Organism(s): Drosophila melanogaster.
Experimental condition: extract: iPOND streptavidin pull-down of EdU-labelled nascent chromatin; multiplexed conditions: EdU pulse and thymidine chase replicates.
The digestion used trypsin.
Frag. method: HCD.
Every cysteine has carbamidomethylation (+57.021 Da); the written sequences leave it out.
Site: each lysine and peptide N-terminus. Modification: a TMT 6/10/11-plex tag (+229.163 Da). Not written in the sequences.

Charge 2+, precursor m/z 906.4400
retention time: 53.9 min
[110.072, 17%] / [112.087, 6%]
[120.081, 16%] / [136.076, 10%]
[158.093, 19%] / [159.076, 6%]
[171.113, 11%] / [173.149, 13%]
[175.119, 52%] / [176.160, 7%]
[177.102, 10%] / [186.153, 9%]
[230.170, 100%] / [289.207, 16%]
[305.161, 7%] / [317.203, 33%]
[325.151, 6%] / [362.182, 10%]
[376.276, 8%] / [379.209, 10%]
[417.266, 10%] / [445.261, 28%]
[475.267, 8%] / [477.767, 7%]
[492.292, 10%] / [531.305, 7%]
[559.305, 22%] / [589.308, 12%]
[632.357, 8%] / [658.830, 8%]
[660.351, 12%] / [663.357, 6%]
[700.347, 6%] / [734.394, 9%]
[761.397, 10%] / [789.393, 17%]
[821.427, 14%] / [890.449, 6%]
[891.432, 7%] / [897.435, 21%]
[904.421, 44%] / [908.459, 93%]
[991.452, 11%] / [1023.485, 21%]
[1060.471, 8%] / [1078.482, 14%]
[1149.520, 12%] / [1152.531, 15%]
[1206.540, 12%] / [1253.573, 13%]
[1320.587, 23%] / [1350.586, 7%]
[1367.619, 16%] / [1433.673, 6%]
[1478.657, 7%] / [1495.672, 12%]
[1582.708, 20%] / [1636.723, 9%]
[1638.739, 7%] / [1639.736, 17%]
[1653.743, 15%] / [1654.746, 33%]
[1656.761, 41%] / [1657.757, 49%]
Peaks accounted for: imm. R-NH3 at 112.087, imm. F at 120.081, y1-NH3 at 158.093, internal SA at 159.076, internal LG at 171.113, y1 at 175.119, whole tag at 230.170, a1 at 289.207, y2-NH3 at 305.161, b1 at 317.203, y3-NH3 at 362.182, y3 at 379.209, a2 at 417.266, b2 at 445.261, y4-NH3 at 475.267, y4 at 492.292, a3 at 531.305, b3 at 559.305, y5-NH3 at 589.308, a4 at 632.357, b4 at 660.351, y6 at 663.357, y7 at 734.394, a5 at 761.397, b5 at 789.393, y8 at 821.427, y9-H2O at 890.449, y9-NH3 at 891.432, precursor-H2O²⁺ at 897.435, b6 at 904.421, y9 at 908.459, b7 at 991.452, y10 at 1023.485, b8-H2O at 1060.471, b8 at 1078.482, b9 at 1149.520, y11 at 1152.531, b10 at 1206.540, y12 at 1253.573, b11 at 1320.587, y13-NH3 at 1350.586, y13 at 1367.619, b12 at 1433.673, y14-NH3 at 1478.657, y14 at 1495.672
Best hit: SQNTEDSSAGNLGFR (confidence 0.99)
PTMs: only the fixed ones | Molecular formula: C71[13C]4H119N22[15N]O29 | Theoretical neutral mass: 1810.8649 Da | Precursor mass error: +0.3 ppm | Share of listed intensity explained: 74% | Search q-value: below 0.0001